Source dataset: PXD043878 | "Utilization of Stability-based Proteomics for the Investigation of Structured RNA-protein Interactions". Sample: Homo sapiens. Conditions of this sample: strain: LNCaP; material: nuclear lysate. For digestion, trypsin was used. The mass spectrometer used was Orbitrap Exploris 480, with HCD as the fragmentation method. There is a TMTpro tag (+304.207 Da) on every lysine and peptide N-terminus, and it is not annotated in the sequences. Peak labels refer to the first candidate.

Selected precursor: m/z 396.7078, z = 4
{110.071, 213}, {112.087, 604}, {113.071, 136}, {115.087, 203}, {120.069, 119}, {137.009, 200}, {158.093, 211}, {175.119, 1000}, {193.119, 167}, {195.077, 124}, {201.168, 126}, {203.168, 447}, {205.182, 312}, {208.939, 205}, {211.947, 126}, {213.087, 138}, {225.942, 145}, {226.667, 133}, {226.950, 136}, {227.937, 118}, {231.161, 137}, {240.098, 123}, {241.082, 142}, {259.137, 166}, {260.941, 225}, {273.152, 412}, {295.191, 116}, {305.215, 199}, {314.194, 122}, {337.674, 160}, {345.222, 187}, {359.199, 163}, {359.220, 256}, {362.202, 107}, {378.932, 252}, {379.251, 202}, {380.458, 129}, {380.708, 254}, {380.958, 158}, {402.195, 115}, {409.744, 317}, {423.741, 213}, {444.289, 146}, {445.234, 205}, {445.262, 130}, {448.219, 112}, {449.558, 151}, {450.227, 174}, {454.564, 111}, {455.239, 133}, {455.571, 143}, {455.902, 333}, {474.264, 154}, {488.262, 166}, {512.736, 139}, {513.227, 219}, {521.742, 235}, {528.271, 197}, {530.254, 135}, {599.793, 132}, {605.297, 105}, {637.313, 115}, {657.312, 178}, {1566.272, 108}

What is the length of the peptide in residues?
9 residues.

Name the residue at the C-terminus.
R (arginine).

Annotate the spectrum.
R-NH3 immonium 112.09, y1-NH3 158.09, y1 175.12, b1++ 231.16, b2++ 295.19, cleaved tag 305.22, y2-NH3 314.19, b3++ 359.22, p-CH4SO++++ 380.71, p-CH4SO++++ isotope 380.96, b4++ 423.74, y3-NH3 445.23, b5++ 488.26

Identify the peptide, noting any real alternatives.
RQQEEM[+15.9949]MRR, fairly high / RQQEEMM[+15.9949]RR, very low
The doubt is over which residue is modified.

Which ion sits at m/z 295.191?
The annotation at m/z 295.191 is b2++, which stands for the first 2 residues (RQ), charge 2+.